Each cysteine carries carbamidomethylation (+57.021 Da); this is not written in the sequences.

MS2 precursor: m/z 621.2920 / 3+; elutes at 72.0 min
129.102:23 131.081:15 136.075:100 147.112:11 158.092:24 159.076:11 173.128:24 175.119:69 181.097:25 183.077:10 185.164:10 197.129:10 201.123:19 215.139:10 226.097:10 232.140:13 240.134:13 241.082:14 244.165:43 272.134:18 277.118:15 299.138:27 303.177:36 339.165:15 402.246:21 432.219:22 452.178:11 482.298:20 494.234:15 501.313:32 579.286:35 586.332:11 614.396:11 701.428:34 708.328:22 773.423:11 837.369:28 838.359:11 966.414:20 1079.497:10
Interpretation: YYGSLAQLEEEFEAGR
Confidence in the match: almost certain
Modified residues: none | Error: +0.6 ppm | Bonds covered: 9 of 15 | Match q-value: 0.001 | Measured neutral mass: 1860.854 Da | Order taken from the database: Y1-Q7
Peaks accounted for: 136.075 [Y immonium], 158.092 [y1-NH3], 173.128 [internal SL-CO], 175.119 [y1], 201.123 [internal SL], 232.140 [y2], 277.118 [internal EF], 299.138 [a2], 303.177 [y3], 432.219 [y4], 579.286 [y5], 708.328 [y6], 837.369 [y7], 966.414 [y8], 1079.497 [y9]

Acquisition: Sample from Vicugna pacos. Conditions of this sample: material: follicular fluid; time: preovulatory (7-9 mm follicles). The proteins underwent trypsin digestion. The measurements used Q Exactive as the mass spectrometer and HCD for fragmentation.